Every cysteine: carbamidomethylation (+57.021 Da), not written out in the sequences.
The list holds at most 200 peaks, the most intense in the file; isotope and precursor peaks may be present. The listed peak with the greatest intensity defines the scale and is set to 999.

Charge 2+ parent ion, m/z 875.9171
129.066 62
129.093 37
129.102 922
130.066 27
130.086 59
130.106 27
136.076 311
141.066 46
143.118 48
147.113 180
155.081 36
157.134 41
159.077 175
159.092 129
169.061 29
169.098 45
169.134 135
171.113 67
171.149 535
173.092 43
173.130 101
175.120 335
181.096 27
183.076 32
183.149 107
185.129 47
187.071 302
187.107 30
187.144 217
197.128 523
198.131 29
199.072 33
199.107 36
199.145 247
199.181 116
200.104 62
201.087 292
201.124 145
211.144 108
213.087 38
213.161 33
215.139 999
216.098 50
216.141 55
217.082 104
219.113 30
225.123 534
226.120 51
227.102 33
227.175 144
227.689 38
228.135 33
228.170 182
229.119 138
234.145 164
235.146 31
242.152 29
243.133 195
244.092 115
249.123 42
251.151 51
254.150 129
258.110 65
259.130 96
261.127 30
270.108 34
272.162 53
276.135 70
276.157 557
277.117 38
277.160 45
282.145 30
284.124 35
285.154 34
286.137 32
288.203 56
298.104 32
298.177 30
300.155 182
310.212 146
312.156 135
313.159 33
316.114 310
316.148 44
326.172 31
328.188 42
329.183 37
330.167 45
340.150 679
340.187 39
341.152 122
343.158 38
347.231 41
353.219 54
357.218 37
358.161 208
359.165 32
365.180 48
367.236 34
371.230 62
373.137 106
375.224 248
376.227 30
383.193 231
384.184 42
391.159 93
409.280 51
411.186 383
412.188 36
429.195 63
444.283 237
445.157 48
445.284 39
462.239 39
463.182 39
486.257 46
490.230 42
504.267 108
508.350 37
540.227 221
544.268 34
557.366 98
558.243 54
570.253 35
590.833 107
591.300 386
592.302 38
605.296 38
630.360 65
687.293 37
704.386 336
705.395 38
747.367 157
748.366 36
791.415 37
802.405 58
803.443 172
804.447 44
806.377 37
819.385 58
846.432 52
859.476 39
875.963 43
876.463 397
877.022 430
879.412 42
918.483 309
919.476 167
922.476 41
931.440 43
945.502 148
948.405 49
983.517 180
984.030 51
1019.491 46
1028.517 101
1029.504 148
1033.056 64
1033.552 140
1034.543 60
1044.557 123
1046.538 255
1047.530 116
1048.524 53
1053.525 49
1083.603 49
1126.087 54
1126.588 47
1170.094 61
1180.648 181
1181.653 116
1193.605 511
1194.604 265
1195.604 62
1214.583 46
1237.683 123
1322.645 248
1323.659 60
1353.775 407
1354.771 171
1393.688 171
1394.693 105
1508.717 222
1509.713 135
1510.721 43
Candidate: ELDAEFQDVLSEVKE
Confidence: highly likely
Could also be: none
Modifications: none | Formula: C76H119N17O30 | Theoretical neutral mass: 1749.8309 Da | Precursor error: -6.4 ppm | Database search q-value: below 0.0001 | From protein: Tetratricopeptide repeat protein (MXAN_1923, Q1DB06) | Location: 795-809 | Order taken from the database: E1-L2
Peak identities:
ion	m/z
DA-CO internal	159.08
AE-CO internal	173.09
LS-CO internal	173.13
AE-H2O internal	183.08
DA internal	187.07
SE-H2O internal	199.07
AE internal	201.09
LS internal	201.12
VL internal	213.16
a2	215.14
QD-CO internal	216.10
a2 isotope	216.14
SE internal	217.08
b2-H2O	225.12
VK internal	228.17
LD internal	229.12
b2	243.13
QD internal	244.09
EF-CO internal	249.12
y2-NH3	259.13
FQ internal	276.14
y2	276.16
EF internal	277.12
y2 isotope	277.16
DAE-H2O internal	298.10
LDA internal	300.16
DAE internal	316.11
DVL internal	328.19
a3	330.17
b3-H2O	340.15
b3-H2O isotope	341.15
y3-H2O	357.22
b3	358.16
b3 isotope	359.17
y3	375.22
y3 isotope	376.23
FQD internal	391.16
b4-H2O	411.19
b4-H2O isotope	412.19
b4	429.20
DAEF internal	463.18
y4-H2O	486.26
FQDV internal	490.23
y4	504.27
b5-H2O	540.23
b5	558.24
y5	591.30
y5 isotope	592.30
b6-H2O	687.29
y6	704.39
y6 isotope	705.40
b14²⁺	802.41
y7	803.44
y7 isotope	804.45
y8	918.48
b8	948.41
y9-H2O	1028.52
y9-NH3	1029.50
y9	1046.54
y10	1193.61
y10 isotope	1194.60
y10 2nd isotope	1195.60
y11	1322.65
y11 isotope	1323.66
y12	1393.69
y12 isotope	1394.69
y13	1508.72
y13 isotope	1509.71
y13 2nd isotope	1510.72

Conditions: The sample was prepared from Myxococcus xanthus DK 1622. Sample details: strain: DK1622 derivative. enzyme=trypsin. MS used: Q Exactive.